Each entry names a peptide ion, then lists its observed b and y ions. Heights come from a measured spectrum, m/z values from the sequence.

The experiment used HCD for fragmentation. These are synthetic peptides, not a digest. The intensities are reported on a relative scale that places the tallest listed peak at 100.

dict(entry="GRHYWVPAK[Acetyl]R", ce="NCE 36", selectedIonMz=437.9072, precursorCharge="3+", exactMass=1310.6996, mz=[175.119,214.130,257.161,257.630,345.224,350.669,351.189,400.204,416.262,513.314,514.252,612.383,700.331,798.462,799.400], rel=[19.0,10.0,14.0,3.0,6.0,14.0,22.0,2.0,20.0,100.0,31.0,8.0,17.0,2.0,1.0], label=["y1","b2","y4++","b4++","y2","b5++","b3","b6++","y3","y4","b4","y5","b5","y6","b6"])

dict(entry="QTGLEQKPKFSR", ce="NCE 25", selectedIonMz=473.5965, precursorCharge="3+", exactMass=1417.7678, mz=[175.119,230.114,262.151,317.687,381.735,409.219,445.764,510.285,529.262,537.314,566.827,595.338,634.367,645.862,762.462], rel=[2.0,11.0,1.0,21.0,10.0,7.0,32.0,67.0,1.0,3.0,10.0,100.0,32.0,28.0,2.0], label=["y1","b2","y2","y5++","y6++","y3","y7++","y8++","b5","y4","y9++","y10++","y5","y11++","y6"])

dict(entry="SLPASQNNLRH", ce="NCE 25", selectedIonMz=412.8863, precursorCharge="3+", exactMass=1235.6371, mz=[156.077,201.123,312.178,425.262,434.723,470.241,518.768,539.305,653.348,781.406,868.438,939.476], rel=[8.0,12.0,3.0,3.0,13.0,14.0,100.0,2.0,4.0,2.0,7.0,3.0], label=["y1","b2","y2","y3","y7++","y8++","y9++","y4","y5","y6","y7","y8"])

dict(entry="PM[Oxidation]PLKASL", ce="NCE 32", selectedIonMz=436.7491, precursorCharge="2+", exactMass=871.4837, mz=[132.102,219.134,245.095,314.705,327.686,371.202,388.223,418.266,455.232,531.350,583.327,628.403,654.364,775.438], rel=[14.0,23.0,100.0,9.0,6.0,4.0,2.0,41.0,11.0,13.0,2.0,92.0,4.0,10.0], label=["y1","y2","b2","y6++","b6++","b7++","y7++","y4","b4","y5","b5","y6","b6","y7"])

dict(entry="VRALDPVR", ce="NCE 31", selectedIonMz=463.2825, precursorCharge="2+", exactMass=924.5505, mz=[175.119,256.177,326.692,371.240,413.748,440.298,486.267,555.325,599.351,652.378,670.388,751.446], rel=[21.0,3.0,2.0,97.0,1.0,2.0,2.0,100.0,2.0,4.0,9.0,6.0], label=["y1","b2","b6++","y3","y7++","b4","y4","b5","y5","b6","y6","b7"])

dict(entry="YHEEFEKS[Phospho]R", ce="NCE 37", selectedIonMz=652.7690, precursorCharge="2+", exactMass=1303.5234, mz=[175.119,301.130,430.172,559.215,706.283,835.326,963.421], rel=[13.0,100.0,24.0,7.0,3.0,4.0,2.0], label=["y1","b2","b3","b4","b5","b6","b7"])

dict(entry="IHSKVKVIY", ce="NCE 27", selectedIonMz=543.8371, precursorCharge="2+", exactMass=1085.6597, mz=[182.081,251.150,295.165,338.182,347.224,394.234,396.758,453.300,466.277,487.295,522.329,565.346,621.397,693.441,749.492,792.509,836.524,905.593,973.583], rel=[11.0,68.0,21.0,7.0,3.0,1.0,44.0,100.0,3.0,66.0,6.0,5.0,4.0,6.0,7.0,20.0,61.0,6.0,2.0], label=["y1","b2","y2","b3","b6++","y3","b7++","b8++","b4","y8++","y4","b5","y5","b6","y6","b7","y7","b8","y8"])